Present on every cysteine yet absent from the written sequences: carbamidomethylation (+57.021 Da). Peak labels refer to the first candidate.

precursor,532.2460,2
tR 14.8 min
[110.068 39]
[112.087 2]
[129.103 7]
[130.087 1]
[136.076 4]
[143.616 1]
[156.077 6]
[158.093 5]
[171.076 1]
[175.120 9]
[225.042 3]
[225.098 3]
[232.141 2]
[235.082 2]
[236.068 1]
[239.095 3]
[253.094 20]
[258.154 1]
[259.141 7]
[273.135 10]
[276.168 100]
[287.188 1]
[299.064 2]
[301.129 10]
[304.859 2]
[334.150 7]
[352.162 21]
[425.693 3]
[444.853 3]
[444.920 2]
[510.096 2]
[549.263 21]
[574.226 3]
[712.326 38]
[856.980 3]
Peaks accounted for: 175.12: y1 +R, 276.17: y2 +T, 549.26: y5 +TGD, 712.33: y6 +Y, 352.16: b3 +VDH, 158.09: y1-NH3, 258.15: y2-H2O, 259.14: y2-NH3, 334.15: b3-H2O, 225.10: internal DH-CO, 253.09: internal DH, 273.14: internal HY-CO, 301.13: internal HY, 112.09: Imm-R-NH3, 136.08: Imm-Y
Best hit: VDHYTGDTR
P(correct): 98%
Modified residues: none
Elemental formula: C44H66N14O17
Calculated mass: 1062.4730 Da
Precursor error: +4.1 ppm
Matched intensity: 75%
Bonds covered: 4 of 8
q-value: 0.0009

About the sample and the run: Sample details: material: cell pellet. Protease for the digest: trypsin. Data acquired on Q Exactive.